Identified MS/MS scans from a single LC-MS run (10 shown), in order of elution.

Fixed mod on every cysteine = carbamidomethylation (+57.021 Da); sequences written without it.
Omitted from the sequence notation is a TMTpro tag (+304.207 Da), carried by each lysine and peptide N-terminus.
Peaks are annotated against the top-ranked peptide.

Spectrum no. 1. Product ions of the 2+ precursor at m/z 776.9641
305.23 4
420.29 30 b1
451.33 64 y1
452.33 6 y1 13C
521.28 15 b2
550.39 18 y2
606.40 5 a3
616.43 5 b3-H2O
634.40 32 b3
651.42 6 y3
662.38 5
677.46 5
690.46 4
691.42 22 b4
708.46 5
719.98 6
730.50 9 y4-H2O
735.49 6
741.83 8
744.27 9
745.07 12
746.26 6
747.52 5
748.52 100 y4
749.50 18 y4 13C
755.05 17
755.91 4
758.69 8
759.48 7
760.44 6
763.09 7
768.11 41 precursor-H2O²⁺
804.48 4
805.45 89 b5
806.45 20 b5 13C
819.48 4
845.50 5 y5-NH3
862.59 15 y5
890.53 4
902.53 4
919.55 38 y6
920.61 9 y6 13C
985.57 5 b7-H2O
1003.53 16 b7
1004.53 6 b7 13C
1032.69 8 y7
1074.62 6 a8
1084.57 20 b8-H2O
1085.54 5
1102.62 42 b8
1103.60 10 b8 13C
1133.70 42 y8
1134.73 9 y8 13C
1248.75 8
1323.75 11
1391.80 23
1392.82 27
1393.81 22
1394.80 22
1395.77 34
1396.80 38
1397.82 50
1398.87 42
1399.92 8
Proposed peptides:
- DTLGNPTVK (99%)
Mass error: +1.2 ppm
Order not fixed by the main ion series: none

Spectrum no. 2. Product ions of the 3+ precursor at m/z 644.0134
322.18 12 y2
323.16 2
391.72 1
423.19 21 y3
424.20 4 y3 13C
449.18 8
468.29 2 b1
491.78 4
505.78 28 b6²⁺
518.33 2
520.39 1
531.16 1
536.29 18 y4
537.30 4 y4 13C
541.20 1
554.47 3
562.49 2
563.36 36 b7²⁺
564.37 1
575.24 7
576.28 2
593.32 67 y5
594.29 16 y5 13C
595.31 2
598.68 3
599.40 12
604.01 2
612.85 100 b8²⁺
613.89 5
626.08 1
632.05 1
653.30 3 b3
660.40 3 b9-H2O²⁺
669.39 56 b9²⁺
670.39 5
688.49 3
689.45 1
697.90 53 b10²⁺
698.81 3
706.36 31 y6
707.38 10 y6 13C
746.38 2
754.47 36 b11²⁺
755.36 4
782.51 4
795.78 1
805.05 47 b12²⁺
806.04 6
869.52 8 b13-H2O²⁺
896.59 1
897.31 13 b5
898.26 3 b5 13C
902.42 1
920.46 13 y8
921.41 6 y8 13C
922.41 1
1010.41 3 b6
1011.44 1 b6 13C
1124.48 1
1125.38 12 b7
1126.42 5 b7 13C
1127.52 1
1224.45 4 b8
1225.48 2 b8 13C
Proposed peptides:
- YGQEDIDVIGLTFR (99%)
Mass error: +0.8 ppm
Order not fixed by the main ion series: G2-Q3, E4-D5, F13-R14

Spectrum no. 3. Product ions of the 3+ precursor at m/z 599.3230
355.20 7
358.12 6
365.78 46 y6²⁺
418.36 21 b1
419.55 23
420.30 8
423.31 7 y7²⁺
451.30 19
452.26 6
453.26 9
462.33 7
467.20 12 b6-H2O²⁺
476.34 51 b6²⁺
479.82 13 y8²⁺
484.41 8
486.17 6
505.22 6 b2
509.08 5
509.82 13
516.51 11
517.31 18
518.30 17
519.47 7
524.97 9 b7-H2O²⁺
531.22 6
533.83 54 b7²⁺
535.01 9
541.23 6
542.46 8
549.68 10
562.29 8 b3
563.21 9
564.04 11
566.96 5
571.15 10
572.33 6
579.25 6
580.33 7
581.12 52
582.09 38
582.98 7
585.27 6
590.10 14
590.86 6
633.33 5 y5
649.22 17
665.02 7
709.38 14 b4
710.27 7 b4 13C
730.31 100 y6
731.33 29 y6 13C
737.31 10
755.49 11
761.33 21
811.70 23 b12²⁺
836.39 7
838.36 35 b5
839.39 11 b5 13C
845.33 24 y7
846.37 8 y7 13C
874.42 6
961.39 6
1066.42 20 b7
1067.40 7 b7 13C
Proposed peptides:
- ISGFELDPDPFVR (99%)
Mass error: -0.3 ppm
Order not fixed by the main ion series: D9-V12

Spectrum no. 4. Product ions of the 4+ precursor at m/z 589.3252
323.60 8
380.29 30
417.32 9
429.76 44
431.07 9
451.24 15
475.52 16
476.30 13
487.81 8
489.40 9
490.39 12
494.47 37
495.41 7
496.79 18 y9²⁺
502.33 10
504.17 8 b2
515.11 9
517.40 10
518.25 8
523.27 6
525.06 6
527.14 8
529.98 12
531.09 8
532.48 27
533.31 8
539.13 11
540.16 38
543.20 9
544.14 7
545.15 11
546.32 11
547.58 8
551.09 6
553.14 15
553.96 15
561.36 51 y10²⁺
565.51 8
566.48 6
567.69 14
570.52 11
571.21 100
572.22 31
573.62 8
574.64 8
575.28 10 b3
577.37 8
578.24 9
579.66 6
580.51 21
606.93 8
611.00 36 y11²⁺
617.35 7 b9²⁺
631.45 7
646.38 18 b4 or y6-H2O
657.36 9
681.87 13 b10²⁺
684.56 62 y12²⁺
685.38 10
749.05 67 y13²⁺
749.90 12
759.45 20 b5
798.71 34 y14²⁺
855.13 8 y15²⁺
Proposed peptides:
- AQAALVEFVEDVNHAAIPR (99%)
Mass error: +0.1 ppm
Order not fixed by the main ion series: A1-Q2, D11-R19

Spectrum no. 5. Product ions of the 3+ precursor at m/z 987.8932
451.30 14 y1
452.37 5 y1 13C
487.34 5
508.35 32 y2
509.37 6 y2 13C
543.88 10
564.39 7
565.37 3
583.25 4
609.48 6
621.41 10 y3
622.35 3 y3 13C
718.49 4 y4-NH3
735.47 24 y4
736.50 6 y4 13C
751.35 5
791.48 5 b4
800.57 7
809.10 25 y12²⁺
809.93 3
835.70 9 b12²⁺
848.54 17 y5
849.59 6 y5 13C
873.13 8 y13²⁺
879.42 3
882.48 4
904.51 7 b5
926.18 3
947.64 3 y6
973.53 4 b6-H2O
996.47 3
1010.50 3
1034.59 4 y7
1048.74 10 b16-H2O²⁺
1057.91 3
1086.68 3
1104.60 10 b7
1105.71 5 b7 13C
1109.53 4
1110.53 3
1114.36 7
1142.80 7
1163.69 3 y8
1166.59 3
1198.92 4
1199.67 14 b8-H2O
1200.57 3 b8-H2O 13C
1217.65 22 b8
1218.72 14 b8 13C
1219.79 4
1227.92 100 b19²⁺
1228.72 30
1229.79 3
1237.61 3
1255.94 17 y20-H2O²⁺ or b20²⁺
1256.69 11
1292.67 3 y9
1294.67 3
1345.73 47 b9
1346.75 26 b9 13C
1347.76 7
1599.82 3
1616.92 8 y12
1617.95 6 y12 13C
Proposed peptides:
- EVEEISLLQPQVEESVLNLGK (99%)
Mass error: +0.4 ppm
Order not fixed by the main ion series: E1-E4, S6-L7, P10-V12

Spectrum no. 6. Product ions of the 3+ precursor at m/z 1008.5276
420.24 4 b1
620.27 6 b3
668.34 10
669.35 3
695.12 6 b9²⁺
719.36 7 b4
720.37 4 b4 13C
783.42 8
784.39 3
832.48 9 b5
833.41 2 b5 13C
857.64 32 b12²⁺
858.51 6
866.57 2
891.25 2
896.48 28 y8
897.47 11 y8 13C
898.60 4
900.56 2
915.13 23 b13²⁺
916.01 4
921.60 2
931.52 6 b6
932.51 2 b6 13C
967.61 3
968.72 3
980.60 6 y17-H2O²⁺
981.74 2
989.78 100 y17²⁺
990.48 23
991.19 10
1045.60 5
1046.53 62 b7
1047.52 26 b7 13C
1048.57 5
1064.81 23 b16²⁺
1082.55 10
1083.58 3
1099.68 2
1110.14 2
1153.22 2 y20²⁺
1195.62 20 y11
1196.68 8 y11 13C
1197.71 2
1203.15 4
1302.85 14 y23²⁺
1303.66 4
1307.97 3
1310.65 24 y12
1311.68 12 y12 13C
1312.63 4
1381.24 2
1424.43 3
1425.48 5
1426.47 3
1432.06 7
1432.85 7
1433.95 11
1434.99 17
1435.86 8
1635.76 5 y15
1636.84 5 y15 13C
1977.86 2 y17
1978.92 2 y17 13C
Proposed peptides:
- DAEVIVDWRPLDDALDSSSILYAR (99%)
Mass error: +1.2 ppm
Order not fixed by the main ion series: A2-E3, W8-R9, P10-D12, A14-D16, S17-R24

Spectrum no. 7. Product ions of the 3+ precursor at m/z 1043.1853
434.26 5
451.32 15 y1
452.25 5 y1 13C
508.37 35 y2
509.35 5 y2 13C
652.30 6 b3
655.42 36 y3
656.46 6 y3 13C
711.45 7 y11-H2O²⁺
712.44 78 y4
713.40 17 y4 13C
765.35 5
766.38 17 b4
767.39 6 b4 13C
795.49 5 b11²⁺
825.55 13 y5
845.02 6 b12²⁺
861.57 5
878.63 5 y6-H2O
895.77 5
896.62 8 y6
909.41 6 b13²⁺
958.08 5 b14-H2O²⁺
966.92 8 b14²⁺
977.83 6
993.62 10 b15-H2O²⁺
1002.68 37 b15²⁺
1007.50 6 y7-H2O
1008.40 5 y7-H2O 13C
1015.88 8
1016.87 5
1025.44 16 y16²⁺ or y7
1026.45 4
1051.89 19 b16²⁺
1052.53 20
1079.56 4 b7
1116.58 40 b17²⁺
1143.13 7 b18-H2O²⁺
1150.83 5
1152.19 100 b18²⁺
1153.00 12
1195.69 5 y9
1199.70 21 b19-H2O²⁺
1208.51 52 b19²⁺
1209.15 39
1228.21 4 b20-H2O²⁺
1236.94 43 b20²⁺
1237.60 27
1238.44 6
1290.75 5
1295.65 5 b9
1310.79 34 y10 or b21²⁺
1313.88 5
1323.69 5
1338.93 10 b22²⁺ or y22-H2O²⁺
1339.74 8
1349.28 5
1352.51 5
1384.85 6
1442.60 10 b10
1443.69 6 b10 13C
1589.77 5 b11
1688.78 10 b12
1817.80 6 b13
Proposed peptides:
- EFANPTDDTFM(+15.99)VEDAVEAIGFGK (99%)
Mass error: -0.4 ppm
Order not fixed by the main ion series: E1-A3, P5-D7, D8-T9

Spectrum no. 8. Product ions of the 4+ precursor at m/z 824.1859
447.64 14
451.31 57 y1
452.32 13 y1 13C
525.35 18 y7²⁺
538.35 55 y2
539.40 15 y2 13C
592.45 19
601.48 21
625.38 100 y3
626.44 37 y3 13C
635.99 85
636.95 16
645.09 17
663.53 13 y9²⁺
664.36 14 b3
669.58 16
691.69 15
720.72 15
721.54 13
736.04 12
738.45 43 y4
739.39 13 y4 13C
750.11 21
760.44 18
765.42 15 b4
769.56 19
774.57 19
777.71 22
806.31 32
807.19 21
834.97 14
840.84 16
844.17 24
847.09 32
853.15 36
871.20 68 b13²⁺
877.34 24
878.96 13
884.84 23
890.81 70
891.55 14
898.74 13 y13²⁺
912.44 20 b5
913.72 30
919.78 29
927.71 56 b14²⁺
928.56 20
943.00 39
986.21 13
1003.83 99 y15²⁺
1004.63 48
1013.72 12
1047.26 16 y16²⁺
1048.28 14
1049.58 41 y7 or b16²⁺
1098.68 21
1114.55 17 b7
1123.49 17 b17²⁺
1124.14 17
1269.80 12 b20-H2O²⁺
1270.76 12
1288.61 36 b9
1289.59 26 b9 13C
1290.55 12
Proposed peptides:
- ETETFSDSSPIEIIDEFPTLISSK (99%)
Mass error: +1.4 ppm
Order not fixed by the main ion series: E1-E3, S6-D7, P10-I11, E12-I13, E16-F17, P18-L20

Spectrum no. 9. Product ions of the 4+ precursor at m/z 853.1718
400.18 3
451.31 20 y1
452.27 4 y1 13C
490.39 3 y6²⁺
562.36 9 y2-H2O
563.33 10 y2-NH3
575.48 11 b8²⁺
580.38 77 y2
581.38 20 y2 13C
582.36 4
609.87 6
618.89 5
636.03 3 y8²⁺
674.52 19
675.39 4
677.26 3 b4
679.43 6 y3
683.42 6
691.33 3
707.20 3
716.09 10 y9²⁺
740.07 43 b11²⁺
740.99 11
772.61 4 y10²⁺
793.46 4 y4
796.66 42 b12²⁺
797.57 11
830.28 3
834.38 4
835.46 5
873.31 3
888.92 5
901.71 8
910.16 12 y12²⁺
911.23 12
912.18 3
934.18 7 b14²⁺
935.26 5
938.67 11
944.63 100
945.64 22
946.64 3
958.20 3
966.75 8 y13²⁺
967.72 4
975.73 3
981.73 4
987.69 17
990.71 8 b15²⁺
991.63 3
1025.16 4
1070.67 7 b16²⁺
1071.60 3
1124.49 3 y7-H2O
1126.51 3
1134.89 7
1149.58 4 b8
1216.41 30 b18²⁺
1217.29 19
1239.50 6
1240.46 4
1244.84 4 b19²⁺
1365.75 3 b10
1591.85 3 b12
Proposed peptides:
- EAATTEELSELLDCLCQYGENVEK (99%)
Mass error: +0.6 ppm
Order not fixed by the main ion series: E1-T4, T5-L8, S9-E10, D13-C14, Q17-Y18

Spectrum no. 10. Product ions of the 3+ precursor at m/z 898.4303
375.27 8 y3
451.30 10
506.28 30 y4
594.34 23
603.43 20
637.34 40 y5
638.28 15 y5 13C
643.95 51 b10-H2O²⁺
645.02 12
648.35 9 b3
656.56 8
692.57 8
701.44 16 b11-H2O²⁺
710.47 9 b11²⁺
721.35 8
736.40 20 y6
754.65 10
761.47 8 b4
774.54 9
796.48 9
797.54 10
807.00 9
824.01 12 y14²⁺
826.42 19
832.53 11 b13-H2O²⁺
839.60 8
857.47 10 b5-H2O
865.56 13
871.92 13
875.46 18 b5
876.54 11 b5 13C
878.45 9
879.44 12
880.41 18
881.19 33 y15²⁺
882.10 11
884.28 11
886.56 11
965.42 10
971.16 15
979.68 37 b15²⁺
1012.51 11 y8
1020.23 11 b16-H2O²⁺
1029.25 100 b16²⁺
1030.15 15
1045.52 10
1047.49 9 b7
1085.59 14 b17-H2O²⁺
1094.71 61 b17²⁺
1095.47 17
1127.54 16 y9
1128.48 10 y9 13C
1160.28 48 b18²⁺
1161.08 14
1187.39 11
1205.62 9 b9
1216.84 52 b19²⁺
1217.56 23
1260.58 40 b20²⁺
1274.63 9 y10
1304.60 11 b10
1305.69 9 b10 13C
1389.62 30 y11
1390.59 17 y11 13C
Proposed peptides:
- EVDLNGDGTVDFDEFVMMLSR (99%)
Mass error: +0.2 ppm
Order not fixed by the main ion series: E1-D3, G8-T9, E14-F15

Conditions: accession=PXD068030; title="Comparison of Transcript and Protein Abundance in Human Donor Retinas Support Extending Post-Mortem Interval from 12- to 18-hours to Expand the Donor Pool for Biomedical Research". Derived from Homo sapiens. Sample details: material: retina (macular punch inferior to fovea); mixed in multiplex: post-mortem interval 12 h and 18 h, 7 donors; fraction: high pH fraction 25% acetonitrile. Digestion was done with trypsin. These are CID spectra acquired on Orbitrap Eclipse. The fragment scans are low resolution (about ±0.5 m/z).